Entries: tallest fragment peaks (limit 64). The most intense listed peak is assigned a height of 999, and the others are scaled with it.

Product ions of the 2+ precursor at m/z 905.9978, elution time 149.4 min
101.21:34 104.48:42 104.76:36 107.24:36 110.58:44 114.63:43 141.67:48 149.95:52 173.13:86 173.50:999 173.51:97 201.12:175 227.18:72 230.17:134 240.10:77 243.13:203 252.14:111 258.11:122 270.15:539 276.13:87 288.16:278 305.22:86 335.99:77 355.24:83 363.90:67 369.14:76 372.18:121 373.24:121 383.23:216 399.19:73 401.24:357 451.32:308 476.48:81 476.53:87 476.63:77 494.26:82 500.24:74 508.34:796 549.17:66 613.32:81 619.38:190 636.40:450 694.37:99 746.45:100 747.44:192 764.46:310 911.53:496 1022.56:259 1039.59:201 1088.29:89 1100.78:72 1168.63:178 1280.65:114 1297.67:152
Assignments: 173.13 = a2, 201.12 = b2, 227.18 = internal LL, 240.10 = internal EQ-H2O, 243.13 = internal LE, 258.11 = internal EQ, 270.15 = b3-H2O, 276.13 = internal QF, 288.16 = b3, 305.22 = intact tag, 372.18 = internal LEE, 373.24 = a4, 383.23 = b4-H2O, 401.24 = b4, 451.32 = y1, 500.24 = internal LEEQ, 508.34 = y2, 619.38 = y3-NH3, 636.40 = y3, 746.45 = y4-H2O, 747.44 = y4-NH3, 764.46 = y4, 911.53 = y5, 1022.56 = y6-NH3, 1039.59 = y6, 1168.63 = y7, 1280.65 = y8-NH3, 1297.67 = y8
Ranking:
  ISSLLEEQFQQGK(+304.21) (very high)
Mods: a TMTpro tag on K13
Formula: C74[13C]7H132N18[15N]2O26
Monoisotopic mass: 1809.9797 Da
Precursor mass error: +0.7 ppm
Matched intensity: 70%
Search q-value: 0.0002
Taxon: Mus musculus

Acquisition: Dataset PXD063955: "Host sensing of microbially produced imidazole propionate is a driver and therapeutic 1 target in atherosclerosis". Sample organism: Mus musculus. The protease here was trypsin. Instrument = Orbitrap Fusion; fragmentation = HCD.